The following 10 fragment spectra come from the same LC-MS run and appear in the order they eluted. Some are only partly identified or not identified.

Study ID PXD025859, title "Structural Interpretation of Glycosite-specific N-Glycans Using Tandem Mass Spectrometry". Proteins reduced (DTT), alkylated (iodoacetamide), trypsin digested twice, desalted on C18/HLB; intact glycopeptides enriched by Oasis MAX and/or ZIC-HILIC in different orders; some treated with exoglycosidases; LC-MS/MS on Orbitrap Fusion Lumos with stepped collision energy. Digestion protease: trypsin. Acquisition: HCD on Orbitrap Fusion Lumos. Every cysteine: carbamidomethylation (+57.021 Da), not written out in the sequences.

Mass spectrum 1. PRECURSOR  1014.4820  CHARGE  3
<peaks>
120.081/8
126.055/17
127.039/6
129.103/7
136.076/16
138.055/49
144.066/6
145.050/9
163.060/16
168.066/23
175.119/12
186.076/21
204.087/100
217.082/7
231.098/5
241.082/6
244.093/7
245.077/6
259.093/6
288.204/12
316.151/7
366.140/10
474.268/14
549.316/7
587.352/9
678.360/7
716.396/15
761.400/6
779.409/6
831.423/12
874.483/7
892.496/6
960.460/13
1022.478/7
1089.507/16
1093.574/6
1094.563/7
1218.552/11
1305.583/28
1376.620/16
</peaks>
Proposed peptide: AVQHLQ[Deamidated]TISNLSENQ[Deamidated]ASEEEDELGELR
Estimated probability: 0.35
Close rivals: AVQHLQ[Deamidated]TISN[Deamidated]LSENQASEEEDELGELR (0.20); AVQHLQ[Deamidated]TISNLSEN[Deamidated]QASEEEDELGELR (0.20); AVQHLQ[Deamidated]TISNLSENQASEEEDELGELR isolated at M+1 (0.15)
What each peak is under the best match: y1+ at 175.119, y2+ at 288.204, y4+ at 474.268, y5+ at 587.352, y6+ at 716.396, y7+ at 831.423, y8+ at 960.460, y9+ at 1089.507, y10+ at 1218.552, y11+ at 1305.583, y12+ at 1376.620, b5+ at 549.316, b6+ at 678.360, b7+ at 779.409, b8+ at 892.496, b10+ at 1093.574, b7-H2O+ at 761.400, b8-H2O+ at 874.483

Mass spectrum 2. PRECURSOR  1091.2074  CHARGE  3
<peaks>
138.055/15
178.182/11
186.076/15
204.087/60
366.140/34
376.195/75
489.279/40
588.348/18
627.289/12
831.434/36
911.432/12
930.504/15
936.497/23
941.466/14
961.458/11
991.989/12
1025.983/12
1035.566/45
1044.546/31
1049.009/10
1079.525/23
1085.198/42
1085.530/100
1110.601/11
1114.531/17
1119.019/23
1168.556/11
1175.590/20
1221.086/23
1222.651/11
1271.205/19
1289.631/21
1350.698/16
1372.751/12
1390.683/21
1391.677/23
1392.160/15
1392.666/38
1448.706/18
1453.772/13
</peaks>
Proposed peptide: LNDHFPLVVWQ[Deamidated]TGSGTQTNMNVNEVISNR
Estimated probability: 0.90
Close rivals: -
Modified residues: deamidation on Q11
What each peak is: y3+ at 376.195, y4+ at 489.279, y5+ at 588.348, y7+ at 831.434, y8+ at 930.504, y9+ at 1044.546, y10+ at 1175.590, y11+ at 1289.631, y12+ at 1390.683, y18++ at 961.458, y19++ at 1025.983, y20++ at 1119.019, y21++ at 1168.556, b5+ at 627.289, b8+ at 936.497, b9+ at 1035.566, b11+ at 1350.698, b17++ at 941.466, b18++ at 991.989, b19++ at 1049.009, b20++ at 1114.531, b22++ at 1221.086, b25++ at 1392.160, b26++ at 1448.706, precursor-H2O+++ at 1085.198, precursor-NH3+++ at 1085.530, y12+ isotope at 1391.677, b25++ isotope at 1392.666

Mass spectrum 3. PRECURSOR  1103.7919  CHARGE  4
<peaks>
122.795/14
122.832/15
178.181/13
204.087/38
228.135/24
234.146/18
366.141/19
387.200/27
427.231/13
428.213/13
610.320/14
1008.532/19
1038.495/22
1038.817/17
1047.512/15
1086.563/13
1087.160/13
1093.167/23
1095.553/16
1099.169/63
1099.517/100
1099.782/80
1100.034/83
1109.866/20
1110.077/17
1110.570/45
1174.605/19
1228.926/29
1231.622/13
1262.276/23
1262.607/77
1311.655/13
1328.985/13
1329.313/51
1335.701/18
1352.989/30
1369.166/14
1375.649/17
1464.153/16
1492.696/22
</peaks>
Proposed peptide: no reliable match

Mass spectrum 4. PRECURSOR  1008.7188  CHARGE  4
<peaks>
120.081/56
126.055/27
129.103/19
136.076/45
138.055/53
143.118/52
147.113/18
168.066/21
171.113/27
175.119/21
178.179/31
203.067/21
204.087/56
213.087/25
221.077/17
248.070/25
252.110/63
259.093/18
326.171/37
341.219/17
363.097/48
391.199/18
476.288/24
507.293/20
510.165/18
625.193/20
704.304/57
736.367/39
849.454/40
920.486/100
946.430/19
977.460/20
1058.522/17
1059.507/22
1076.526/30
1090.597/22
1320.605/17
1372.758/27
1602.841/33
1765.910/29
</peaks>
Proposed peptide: unknown

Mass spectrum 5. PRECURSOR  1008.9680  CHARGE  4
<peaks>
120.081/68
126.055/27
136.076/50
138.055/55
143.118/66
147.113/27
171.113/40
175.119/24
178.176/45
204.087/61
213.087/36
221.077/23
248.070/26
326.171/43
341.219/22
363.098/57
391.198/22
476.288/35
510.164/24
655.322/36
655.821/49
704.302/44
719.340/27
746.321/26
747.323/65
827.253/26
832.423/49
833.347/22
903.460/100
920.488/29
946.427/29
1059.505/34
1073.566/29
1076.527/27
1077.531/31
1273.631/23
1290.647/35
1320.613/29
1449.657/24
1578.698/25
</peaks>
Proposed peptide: none found

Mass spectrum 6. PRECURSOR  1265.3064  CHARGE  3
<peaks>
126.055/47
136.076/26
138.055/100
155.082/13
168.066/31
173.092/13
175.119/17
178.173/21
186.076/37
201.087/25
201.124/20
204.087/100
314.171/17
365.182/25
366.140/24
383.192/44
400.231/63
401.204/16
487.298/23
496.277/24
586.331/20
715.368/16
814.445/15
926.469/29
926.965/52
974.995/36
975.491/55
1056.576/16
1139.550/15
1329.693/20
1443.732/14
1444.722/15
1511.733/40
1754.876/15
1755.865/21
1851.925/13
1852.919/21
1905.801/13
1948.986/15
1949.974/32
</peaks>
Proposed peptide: EALSIIGDINTTTVSTPMPPPVDDSWLQ[Deamidated]VQ[Deamidated]SVPAGR
Estimated probability: 0.85
Close rivals: other (0.15)
Modified residues: deamidation on Q28 and deamidation on Q30
What each peak is: y1+ at 175.119, y4+ at 400.231, y6+ at 586.331, y7+ at 715.368, y8+ at 814.445, y10+ at 1056.576, y13+ at 1444.722, y16+ at 1755.865, y17+ at 1852.919, y17++ at 926.965, y18+ at 1949.974, y18++ at 975.491, b2+ at 201.087, b3+ at 314.171, b4+ at 401.204, b13+ at 1329.693, y9-NH3+ at 926.469, b4-H2O+ at 383.192, b5-H2O+ at 496.277, a2+ at 173.092, internal LS at 201.124

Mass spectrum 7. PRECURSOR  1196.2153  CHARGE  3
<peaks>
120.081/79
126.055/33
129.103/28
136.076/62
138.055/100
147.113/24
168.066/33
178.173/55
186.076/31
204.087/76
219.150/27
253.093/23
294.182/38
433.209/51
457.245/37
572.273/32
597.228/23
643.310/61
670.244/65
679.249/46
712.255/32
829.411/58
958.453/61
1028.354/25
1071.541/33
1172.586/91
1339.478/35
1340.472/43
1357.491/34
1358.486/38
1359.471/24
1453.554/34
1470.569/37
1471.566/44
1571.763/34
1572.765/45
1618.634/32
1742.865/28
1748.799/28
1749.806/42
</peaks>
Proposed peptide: HDSEQDNSDNNTIFVQ[Deamidated]GLGENVTIESVADYFK
Estimated probability: 0.30
Close rivals: HDSEQDNSDNNTIFVQGLGEN[Deamidated]VTIESVADYFK (0.25); HDSEQDNSDNNTIFVQGLGENVTIESVADYFK isolated at M+1 (0.05); HDSEQDNSDNN[Deamidated]TIFVQGLGENVTIESVADYFK (0.05); other (0.35)
What each peak is under the best match: y1+ at 147.113, y2+ at 294.182, y3+ at 457.245, y4+ at 572.273, y5+ at 643.310, y7+ at 829.411, y8+ at 958.453, y9+ at 1071.541, y10+ at 1172.586, y14+ at 1571.763, b2+ at 253.093, b5+ at 597.228, b6+ at 712.255, b9+ at 1028.354, b12+ at 1357.491, b12++ at 679.249, b13+ at 1470.569, y1-H2O+ at 129.103, b12-H2O+ at 1339.478, b12-NH3+ at 1340.472, b12-H2O++ at 670.244, b13-NH3+ at 1453.554, internal FVQ[Deamidated]G at 433.209, immonium F at 120.081, immonium Y at 136.076, b12+ isotope at 1358.486, b13+ isotope at 1471.566, y14+ isotope at 1572.765

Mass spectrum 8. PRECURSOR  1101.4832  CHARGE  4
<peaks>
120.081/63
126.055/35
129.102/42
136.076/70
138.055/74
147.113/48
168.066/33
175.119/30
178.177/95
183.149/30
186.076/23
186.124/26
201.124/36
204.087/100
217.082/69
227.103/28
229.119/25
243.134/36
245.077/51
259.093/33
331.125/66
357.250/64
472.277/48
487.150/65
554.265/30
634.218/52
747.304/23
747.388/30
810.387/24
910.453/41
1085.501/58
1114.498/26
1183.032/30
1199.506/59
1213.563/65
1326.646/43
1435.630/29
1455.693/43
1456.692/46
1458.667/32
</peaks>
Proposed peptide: SQ[Deamidated]NVSM[Oxidation]ESEVYDTPENIVHGSGSQLFDHVAECLGDFMEK
Estimated probability: 0.55
Close rivals: other (0.45)
What each peak is: y1+ at 147.113, y4+ at 554.265, y10+ at 1199.506, y12+ at 1435.630, y26++ at 1458.667, b2+ at 217.082, b3+ at 331.125, y1-H2O+ at 129.102, immonium F at 120.081, immonium Y at 136.076

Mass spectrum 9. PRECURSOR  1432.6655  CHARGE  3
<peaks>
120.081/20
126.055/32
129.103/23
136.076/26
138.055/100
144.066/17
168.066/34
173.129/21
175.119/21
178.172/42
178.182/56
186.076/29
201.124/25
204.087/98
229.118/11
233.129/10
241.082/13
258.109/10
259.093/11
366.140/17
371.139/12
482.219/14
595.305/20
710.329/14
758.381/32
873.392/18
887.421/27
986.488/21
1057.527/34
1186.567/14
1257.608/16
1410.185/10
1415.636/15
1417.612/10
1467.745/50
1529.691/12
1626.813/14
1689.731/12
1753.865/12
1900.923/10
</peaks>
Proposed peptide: EMQENDASMQNVVFDYLHATAFQGTPLAQ[Deamidated]AVEGPSENVR isolated at M+1
Estimated probability: 0.45
Close rivals: EMQENDASMQ[Deamidated]NVVFDYLHATAFQGTPLAQ[Deamidated]AVEGPSENVR (0.15); EMQEN[Deamidated]DASMQNVVFDYLHATAFQGTPLAQ[Deamidated]AVEGPSENVR (0.15); EMQENDASMQN[Deamidated]VVFDYLHATAFQGTPLAQ[Deamidated]AVEGPSENVR (0.10); other (0.15)
What each peak is under the best match: y1+ at 175.119, y7+ at 758.381, y8+ at 887.421, y9+ at 986.488, y10+ at 1057.527, y11+ at 1186.567, y12+ at 1257.608, y14+ at 1467.745, y17+ at 1753.865, y18+ at 1900.923, y26++ at 1410.185, b3-H2O+ at 371.139, immonium F at 120.081, immonium Y at 136.076

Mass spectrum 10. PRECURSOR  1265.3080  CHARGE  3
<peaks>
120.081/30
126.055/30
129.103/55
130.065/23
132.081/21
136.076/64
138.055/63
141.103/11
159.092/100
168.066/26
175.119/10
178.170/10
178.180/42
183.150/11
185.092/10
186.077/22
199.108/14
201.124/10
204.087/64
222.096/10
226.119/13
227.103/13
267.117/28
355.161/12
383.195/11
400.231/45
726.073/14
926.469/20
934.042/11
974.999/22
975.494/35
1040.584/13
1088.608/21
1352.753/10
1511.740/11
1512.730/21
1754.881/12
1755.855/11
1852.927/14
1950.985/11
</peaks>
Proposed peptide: EALSIIGDIN[Deamidated]TTTVSTPMPPPVDDSWLQ[Deamidated]VQSVPAGR
Estimated probability: 0.20
Close rivals: EALSIIGDINTTTVSTPMPPPVDDSWLQ[Deamidated]VQSVPAGR isolated at M+1 (0.15); EALSIIGDIN[Deamidated]TTTVSTPMPPPVDDSWLQVQ[Deamidated]SVPAGR (0.15); other (0.50)
What each peak is under the best match: y1+ at 175.119, y4+ at 400.231, y16+ at 1754.881, y17++ at 926.469, y18++ at 974.999, b4-H2O+ at 383.195, internal PAG at 226.119, immonium W at 159.092, y18++ isotope at 975.494